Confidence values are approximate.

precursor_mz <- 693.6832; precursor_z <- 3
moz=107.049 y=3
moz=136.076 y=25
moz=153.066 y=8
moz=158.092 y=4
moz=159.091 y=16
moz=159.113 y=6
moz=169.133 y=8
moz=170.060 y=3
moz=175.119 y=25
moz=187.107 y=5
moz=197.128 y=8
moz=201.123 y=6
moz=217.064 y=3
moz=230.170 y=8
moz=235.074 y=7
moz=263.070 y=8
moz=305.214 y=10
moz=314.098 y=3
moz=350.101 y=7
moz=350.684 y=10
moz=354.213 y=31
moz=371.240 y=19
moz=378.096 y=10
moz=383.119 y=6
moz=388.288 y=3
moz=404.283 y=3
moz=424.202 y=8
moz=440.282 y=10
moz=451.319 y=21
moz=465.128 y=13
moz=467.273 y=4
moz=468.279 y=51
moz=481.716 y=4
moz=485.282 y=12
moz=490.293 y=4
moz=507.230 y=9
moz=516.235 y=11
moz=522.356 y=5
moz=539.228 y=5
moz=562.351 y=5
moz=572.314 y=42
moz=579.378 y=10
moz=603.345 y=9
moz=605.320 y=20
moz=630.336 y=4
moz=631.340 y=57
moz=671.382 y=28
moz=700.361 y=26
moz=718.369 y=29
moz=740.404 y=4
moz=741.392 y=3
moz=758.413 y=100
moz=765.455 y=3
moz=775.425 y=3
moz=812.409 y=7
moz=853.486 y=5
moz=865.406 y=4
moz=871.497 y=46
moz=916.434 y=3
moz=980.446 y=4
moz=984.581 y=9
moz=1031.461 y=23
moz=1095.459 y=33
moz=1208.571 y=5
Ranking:
* [+304.2071]-YYSM[+15.9949]DDLLSVSNPVR, 99%
Share of listed intensity explained: 78% | Cleavages seen: 12 of 14 | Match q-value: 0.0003 | Precursor neutral mass: 2078.028 Da | Order taken from the database: P13-V14
Annotation:
mz,ion
136.08,immonium Y
158.09,y1-NH3
159.11,int SV-CO
169.13,int PV-CO
175.12,y1
187.11,int SV
197.13,int PV
201.12,int LS
217.06,int SM[+15.9949]-H2O
235.07,int SM[+15.9949]
263.07,int M[+15.9949]D
305.21,whole tag
350.10,int SM[+15.9949]D
354.21,y3-NH3
371.24,y3
378.10,int M[+15.9949]DD
440.28,a1
465.13,int SM[+15.9949]DD
467.27,y4-H2O
468.28,b1
485.28,y4
572.31,y5
603.35,a2
631.34,b2
671.38,y6
700.36,b3-H2O
718.37,b3
740.40,y7-H2O
741.39,y7-NH3
758.41,y7
853.49,y8-H2O
865.41,b4
871.50,y8
916.43,b5-CH4SO
984.58,y9
1031.46,b6-CH4SO
1095.46,b6
Further peaks fit a co-eluting peptide: [+304.2071]-GGADLGNGDTTC[+57.0215]DSYTLWQK[+304.2071], 4+, precursor 692.59. Ions: y1 451.32, b3 490.29, y2 579.38, b4 605.32, y3 765.46, b6 775.43

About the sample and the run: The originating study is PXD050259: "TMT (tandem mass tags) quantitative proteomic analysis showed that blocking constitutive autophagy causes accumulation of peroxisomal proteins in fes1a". The sample comes from Arabidopsis thaliana. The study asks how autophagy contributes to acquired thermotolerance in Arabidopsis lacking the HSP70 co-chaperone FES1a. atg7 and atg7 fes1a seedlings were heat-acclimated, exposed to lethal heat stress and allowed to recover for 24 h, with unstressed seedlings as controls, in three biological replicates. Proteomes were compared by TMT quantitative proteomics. Sample details: material: seedlings; medium: MS solid medium. Peptides were produced with trypsin as the protease. The fragmentation method was HCD, and the measurements were made on Q Exactive HF.